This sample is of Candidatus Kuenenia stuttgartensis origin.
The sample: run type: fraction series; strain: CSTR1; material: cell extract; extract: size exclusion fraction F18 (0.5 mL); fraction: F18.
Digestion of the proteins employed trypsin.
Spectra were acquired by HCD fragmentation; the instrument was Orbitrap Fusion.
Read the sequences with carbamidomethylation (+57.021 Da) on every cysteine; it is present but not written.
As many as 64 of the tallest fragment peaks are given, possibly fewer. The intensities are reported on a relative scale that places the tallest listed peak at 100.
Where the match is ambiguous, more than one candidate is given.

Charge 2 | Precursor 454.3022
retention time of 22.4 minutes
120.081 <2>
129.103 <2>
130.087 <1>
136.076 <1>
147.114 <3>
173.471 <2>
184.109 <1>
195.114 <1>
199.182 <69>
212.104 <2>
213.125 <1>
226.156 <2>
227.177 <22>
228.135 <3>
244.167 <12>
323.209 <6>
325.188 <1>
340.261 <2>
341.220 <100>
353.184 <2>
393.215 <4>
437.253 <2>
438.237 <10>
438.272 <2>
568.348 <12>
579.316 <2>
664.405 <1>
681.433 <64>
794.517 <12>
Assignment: IILLNPPK (confidence 99%)
Modified residues: none; Molecular formula: C44H78N10O10; Theoretical neutral mass: 906.5902 Da; Share of listed intensity explained: 96%; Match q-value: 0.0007; Order taken from the database: none
Interpreted peaks:
147.114  y(1)
244.167  y(2)
341.220  y(3)
228.135  y(4) 2+
568.348  y(5)
681.433  y(6)
794.517  y(7)
227.177  b(2)
340.261  b(3)
129.103  y(1)-H2O
130.087  y(1)-NH3
226.156  y(2)-H2O
323.209  y(3)-H2O
437.253  y(4)-H2O
438.237  y(4)-NH3
664.405  y(6)-NH3
199.182  a(2)
184.109  internal NP-CO
195.114  internal PP
212.104  internal NP
325.188  internal LNP
438.272  internal LLNP